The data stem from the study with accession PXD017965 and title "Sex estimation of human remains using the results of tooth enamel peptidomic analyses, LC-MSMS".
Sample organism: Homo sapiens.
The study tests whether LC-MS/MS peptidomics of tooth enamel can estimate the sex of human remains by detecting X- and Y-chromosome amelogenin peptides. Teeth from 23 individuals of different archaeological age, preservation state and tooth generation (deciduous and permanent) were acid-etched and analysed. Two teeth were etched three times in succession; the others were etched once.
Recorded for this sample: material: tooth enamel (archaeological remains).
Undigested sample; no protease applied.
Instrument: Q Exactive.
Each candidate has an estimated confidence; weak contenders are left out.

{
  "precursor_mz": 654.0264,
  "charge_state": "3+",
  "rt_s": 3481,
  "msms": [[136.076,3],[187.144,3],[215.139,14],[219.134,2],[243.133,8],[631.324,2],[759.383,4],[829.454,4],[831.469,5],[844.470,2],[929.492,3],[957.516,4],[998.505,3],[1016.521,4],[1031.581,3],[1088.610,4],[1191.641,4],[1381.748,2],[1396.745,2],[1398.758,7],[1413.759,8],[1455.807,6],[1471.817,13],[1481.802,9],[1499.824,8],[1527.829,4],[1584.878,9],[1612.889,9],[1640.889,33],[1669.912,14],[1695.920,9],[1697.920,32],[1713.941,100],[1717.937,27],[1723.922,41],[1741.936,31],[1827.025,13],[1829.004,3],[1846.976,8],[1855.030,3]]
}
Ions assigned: y2 +LS = 219.134 | y7 = 831.469 | y9 +SL = 1031.581 | y10 +G = 1088.610 | y15 = 1717.937 | y16 +E = 1846.976 | b2 +LE = 243.133 | b5 +TMR = 631.324 | b6 +Q = 759.383 | b8 +LG = 929.492 | b9 +S = 1016.521 | b12 +LQR = 1413.759 | b14 +LN = 1640.889 | b15 +T = 1741.936 | b16 +L = 1855.030 | b9-18 = 998.505 | b12-17 = 1396.745 | b15-18 = 1723.922 | a2 = 215.139 | a14 = 1612.889 | a15 = 1713.941 | a16 = 1827.025
Leading candidate: LETMRQLGSLQRLNTLS
Estimated confidence: 0.99
Other candidates: none in contention
Calculated mass: 1959.0571 Da
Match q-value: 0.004
Protein match: Ameloblastin (AMBN, Q9NP70)
Position in protein: 44-60
Protein's organism: Homo sapiens
Observed mass: 1959.057 Da
Order not shown by the fragments: T3-R5, Q11-R12, L13-N14